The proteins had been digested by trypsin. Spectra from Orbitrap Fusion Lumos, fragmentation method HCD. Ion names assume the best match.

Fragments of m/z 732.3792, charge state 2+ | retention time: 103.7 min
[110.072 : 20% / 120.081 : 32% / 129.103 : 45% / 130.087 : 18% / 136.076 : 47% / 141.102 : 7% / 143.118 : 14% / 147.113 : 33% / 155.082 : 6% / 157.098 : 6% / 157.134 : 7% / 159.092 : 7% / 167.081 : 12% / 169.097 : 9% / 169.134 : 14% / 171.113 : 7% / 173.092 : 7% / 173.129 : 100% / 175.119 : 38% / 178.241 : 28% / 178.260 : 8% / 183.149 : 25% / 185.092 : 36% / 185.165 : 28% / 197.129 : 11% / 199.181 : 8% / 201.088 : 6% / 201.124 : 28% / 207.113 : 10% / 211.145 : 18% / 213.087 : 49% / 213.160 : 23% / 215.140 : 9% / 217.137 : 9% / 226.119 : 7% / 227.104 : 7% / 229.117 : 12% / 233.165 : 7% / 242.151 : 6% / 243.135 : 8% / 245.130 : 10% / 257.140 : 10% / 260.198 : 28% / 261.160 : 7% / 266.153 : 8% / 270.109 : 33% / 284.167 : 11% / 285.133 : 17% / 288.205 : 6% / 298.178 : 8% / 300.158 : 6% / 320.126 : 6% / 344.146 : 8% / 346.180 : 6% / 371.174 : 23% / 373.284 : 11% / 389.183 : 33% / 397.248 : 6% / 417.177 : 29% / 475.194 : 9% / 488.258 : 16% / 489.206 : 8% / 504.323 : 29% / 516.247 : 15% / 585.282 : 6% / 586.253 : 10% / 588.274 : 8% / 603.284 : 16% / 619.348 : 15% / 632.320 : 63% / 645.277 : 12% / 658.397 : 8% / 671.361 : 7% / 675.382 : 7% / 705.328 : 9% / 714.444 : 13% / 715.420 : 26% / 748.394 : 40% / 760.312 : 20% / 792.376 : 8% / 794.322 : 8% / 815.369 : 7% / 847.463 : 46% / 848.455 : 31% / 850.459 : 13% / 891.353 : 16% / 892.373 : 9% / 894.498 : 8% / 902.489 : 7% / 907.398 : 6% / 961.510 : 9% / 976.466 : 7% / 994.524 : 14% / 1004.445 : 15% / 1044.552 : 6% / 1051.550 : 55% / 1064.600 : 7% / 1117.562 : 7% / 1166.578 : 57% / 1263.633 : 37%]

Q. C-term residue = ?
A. Residue: lysine (K).

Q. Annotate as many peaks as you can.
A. 147.113 y1 | 260.198 y2 | 373.284 y3 | 504.323 y4 | 619.348 y5 | 748.394 y6 | 847.463 y7 | 994.524 y8 | 1051.550 y9 | 1166.578 y10 | 1263.633 y11 | 632.320 y11^2+ | 201.124 b2 | 298.178 b3 | 129.103 y1-H2O | 130.087 y1-NH3 | 173.129 a2 | 270.109 int(PDG) | 320.126 int(DGF) | 344.146 int(VED) | 417.177 int(PDGF) | 489.206 int(EDMI) | 516.247 int(PDGFV) | 120.081 immonium F

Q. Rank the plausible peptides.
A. SLPDGFVEDMILK (99%)

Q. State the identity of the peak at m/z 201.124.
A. The signal at m/z 201.124 is annotated b2: the first 2 residues (SL), charge 1+.

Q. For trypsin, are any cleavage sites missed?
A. There are none.

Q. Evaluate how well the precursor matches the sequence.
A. The theoretical value, m/z 732.3762, yields a relative error of +4.2 ppm.

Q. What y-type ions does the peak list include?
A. y1, y2, y3, y4, y5, y6, y7, y8, y9, y10 and y11.